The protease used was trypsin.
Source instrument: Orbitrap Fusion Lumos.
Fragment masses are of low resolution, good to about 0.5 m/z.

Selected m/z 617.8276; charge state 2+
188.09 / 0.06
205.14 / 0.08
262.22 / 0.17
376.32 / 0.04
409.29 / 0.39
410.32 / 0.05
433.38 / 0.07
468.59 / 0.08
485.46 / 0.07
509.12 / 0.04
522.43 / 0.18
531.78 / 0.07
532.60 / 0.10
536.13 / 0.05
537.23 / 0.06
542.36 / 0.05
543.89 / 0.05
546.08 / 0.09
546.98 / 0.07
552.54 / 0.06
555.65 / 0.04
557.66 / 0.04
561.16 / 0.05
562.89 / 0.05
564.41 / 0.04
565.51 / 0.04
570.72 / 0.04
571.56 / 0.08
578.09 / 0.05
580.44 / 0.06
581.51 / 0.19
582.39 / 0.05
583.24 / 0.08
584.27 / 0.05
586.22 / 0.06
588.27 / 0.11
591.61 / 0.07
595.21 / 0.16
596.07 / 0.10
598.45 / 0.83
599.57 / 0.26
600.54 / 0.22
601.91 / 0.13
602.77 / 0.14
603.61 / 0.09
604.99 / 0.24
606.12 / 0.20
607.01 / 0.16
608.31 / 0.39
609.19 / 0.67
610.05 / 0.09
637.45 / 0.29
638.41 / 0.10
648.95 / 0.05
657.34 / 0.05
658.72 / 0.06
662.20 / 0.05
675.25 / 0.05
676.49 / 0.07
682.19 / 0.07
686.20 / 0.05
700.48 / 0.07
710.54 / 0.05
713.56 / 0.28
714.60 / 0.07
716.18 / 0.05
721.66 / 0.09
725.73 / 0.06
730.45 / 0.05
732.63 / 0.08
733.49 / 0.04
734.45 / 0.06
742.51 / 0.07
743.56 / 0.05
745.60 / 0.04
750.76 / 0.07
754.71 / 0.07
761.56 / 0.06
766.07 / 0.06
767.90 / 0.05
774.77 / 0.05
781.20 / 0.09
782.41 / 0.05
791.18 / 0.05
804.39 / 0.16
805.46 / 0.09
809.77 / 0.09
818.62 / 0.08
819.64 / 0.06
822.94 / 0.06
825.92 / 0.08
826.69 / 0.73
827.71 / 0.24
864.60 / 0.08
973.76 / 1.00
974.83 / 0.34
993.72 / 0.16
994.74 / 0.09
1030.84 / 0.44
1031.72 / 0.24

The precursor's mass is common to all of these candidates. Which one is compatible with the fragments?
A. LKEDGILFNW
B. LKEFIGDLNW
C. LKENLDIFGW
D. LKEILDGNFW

Select C (LKENLDIFGW).

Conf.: 0.99
Peak labels:
m/z 205.14: y1
m/z 262.22: y2
m/z 409.29: y3
m/z 522.43: y4
m/z 637.45: y5
m/z 864.60: y7
m/z 993.72: y8
m/z 485.46: b4
m/z 598.45: b5
m/z 713.56: b6
m/z 826.69: b7
m/z 973.76: b8
m/z 1030.84: b9
m/z 580.44: b5-H2O
m/z 581.51: b5-NH3
m/z 609.19: precursor-H2O 2+
m/z 410.32: y3 iso1
m/z 582.39: b5-NH3 iso1
m/z 599.57: b5 iso1
m/z 638.41: y5 iso1
m/z 714.60: b6 iso1
m/z 827.71: b7 iso1
m/z 974.83: b8 iso1
m/z 994.74: y8 iso1
m/z 1031.72: b9 iso1